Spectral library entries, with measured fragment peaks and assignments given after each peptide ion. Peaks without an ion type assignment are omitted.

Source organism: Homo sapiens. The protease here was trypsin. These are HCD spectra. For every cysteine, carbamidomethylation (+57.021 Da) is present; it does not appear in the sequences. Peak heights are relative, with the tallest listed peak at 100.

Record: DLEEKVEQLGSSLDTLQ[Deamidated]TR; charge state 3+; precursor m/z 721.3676
175.119	7	y1
201.124	83	a2
229.119	35	b2
243.134	4	LE internal
259.140	3	y2-NH3
276.167	38	y2
358.160	14	b3
405.210	30	y3
487.202	7	b4
518.294	20	y4
615.309	5	b5
619.341	34	y5
714.364	4	b6
716.360	6	y6-H2O
734.369	100	y6
843.406	17	b7
847.450	37	y7
934.478	20	y8
971.471	43	b8
985.489	12	b18-H2O²⁺
1021.519	20	y9
1060.527	7	y10-H2O
1078.543	26	y10
1084.554	12	b9
Assignment confidence: confident

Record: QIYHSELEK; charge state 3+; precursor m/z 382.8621
110.071	61	imm. H
129.102	58	y1-H2O
130.086	52	y1-NH3
136.075	64	imm. Y
147.112	54	y1
214.153	12	a2
217.081	17	SE internal
224.138	18	b2-H2O
225.096	9	HS internal
225.121	9	b2-NH3
243.133	11	EL internal
258.143	34	y2-H2O
262.633	26	b4-H2O²⁺
273.133	23	YH-CO internal
276.154	24	y2
301.128	63	YH internal
306.147	13	b5-H2O²⁺
330.164	8	SEL internal
354.137	8	HSE internal
362.683	29	y6-H2O²⁺
370.670	42	b6-H2O²⁺
371.688	88	y6²⁺
376.859	52	precursor-H2O³⁺
387.199	20	b3-H2O
389.237	31	y3
427.212	15	b7-H2O²⁺
444.213	24	y7-H2O²⁺
453.219	75	y7²⁺
467.220	10	HSEL internal
491.733	15	b8-H2O²⁺
500.270	10	y4-H2O
518.275	12	y4
524.259	12	b4-H2O
525.243	17	b4-NH3
587.301	8	y5-H2O
605.310	100	y5
612.275	13	b5-NH3
740.333	17	b6-H2O
741.316	31	b6-NH3
742.370	24	y6
854.401	11	b7-NH3
Assignment confidence: confident

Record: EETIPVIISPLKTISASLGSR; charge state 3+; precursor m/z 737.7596
169.134	14	PV-CO internal
187.144	5	TI-CO internal
197.129	20	PV internal
215.140	3	TI internal
231.098	9	a2
241.082	4	b2-H2O
259.093	5	b2
310.213	20	IPV internal
319.172	3	y3
342.130	32	b3-H2O
360.140	11	b3
423.294	3	IPVI internal
455.217	4	b4-H2O
510.330	5	PVIIS internal
590.329	3	y6
658.879	4	y13²⁺
659.384	5	y13²⁺ M+1
677.358	13	y7
715.425	5	y14²⁺
715.922	5	y14²⁺ M+1
771.962	11	y15²⁺
772.469	18	y15²⁺ M+1
861.521	5	y17-NH3²⁺
870.027	100	y17²⁺
891.498	10	y9
977.093	6	y19²⁺
1229.721	22	y12
1316.755	20	y13
Assignment confidence: confident